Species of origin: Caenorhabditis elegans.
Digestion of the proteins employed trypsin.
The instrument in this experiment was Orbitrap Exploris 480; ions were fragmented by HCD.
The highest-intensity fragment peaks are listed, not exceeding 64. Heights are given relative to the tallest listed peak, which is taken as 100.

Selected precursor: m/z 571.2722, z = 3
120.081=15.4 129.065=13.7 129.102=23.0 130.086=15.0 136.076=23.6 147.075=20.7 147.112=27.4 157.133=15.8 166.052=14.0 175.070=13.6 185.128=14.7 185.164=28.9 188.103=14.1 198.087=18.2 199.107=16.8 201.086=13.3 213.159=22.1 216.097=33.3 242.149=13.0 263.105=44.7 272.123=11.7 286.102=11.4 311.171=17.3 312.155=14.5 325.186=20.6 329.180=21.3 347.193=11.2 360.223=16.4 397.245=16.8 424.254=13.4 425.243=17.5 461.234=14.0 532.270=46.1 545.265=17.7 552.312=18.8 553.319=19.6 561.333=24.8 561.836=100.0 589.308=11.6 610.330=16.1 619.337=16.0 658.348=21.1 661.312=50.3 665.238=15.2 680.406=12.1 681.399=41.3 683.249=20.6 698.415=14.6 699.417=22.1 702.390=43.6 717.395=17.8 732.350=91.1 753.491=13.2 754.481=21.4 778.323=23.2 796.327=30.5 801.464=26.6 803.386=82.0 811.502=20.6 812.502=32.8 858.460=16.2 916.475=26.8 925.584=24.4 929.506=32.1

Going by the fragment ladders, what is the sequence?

Since the precursor at m/z 571.2722 has charge 3+, its neutral mass is 1710.795 Da.

y fragments, read from the C-terminus, starting with one water and one proton (19.018):
y1 147.112: +128.094 = K
y3 347.193: +200.081 = a gap, perhaps A + E
y4 461.234: +114.041 = N
y5 532.270: +71.036 = A
y6 661.312: +129.042 = E
y7 732.350: +71.038 = A
y8 803.386: +71.036 = A
y9 916.475: +113.089 = L/I
From the final y ion to the whole peptide (MH+): 795.33 = a gap (residues unknown)

b series from the N-terminal end, starting value H+ (1.007):
b2 175.070: +174.063 = a mass that would fit S + S
b(n) 683.249: +508.179 = a gap (residues unknown)
b(n) 796.327: +113.078 = L/I

From these steps alone: {174.063}{508.179}LLAAEAN{200.081}K. L = Leu or Ile.

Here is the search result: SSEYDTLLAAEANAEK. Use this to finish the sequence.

SS accounts for the 174.063 gap (calc. 174.064).
EYDT accounts for the 508.179 gap (calc. 508.181).
AE accounts for the 200.081 gap (calc. 200.080).
Whole peptide: calculated 1710.795 Da, measured 1710.795.

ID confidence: 0.99
Peaks accounted for:
m/z 129.102: y1-18
m/z 130.086: y1-17
m/z 136.076: immonium Y
m/z 147.075: a2
m/z 147.112: y1
m/z 175.070: b2
m/z 272.123: int AAE
m/z 286.102: b3-18
m/z 329.180: y3-18
m/z 347.193: y3
m/z 461.234: y4
m/z 532.270: y5
m/z 661.312: y6
m/z 665.238: b6-18
m/z 683.249: b6
m/z 732.350: y7
m/z 778.323: b7-18
m/z 796.327: b7
m/z 803.386: y8
m/z 916.475: y9